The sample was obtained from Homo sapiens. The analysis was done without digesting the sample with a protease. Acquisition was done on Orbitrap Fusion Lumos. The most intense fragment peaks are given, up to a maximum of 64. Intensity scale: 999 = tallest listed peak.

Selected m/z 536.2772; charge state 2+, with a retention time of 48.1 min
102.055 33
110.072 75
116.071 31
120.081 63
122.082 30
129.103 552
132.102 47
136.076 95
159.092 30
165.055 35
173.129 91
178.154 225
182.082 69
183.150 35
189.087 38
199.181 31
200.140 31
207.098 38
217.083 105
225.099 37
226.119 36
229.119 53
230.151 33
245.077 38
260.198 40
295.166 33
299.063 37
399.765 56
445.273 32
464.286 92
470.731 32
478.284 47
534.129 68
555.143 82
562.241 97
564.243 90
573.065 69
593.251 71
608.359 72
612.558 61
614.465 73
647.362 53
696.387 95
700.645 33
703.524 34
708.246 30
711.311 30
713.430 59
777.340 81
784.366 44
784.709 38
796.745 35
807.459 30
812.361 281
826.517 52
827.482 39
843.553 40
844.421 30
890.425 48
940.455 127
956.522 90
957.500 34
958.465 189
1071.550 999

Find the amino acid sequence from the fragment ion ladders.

With a charge of 2+, the precursor at m/z 536.2772 amounts to 1070.540 Da as a neutral molecule.

We read the y series from the C-terminus, starting from water plus a proton (19.018):
y1 132.102: +113.084 = L/I
y2 260.198: +128.096 = K
y? 827.482: +567.284 = a gap (residues unknown)
y? 956.522: +129.040 = E
What is left from the last y ion to MH+: 115.03 = D

b series, N-terminal end first, starting from the mass of a proton (1.007):
b2 245.077: +244.070 = possibly D + E, or M(+15.99) + P (order not shown)
b4 564.243: +319.166 = possibly R + Y (order not shown)
b5 711.311: +147.068 = F
b6 812.361: +101.050 = T
b7 940.455: +128.094 = K
What is left from the last b ion to MH+ less water: 113.08 = L/I

That gives DE(319.166 Da)FTKL; these steps do not settle the rest. Leu and Ile weigh the same, so both are written L.

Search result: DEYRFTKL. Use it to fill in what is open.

YR weighs 319.164, for the gap of 319.166.
Peptide mass: 1070.540 Da (calculated).

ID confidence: near certain
Ion assignments:
- y1, 132.102
- y2, 260.198
- y6, 827.482
- y7, 956.522
- b2, 245.077
- b4, 564.243
- b5, 711.311
- b6, 812.361
- b7, 940.455
- b7++, 470.731
- a2, 217.083
- a6, 784.366
- prec, 1071.550
- imm E, 102.055
- imm F, 120.081
- imm Y, 136.076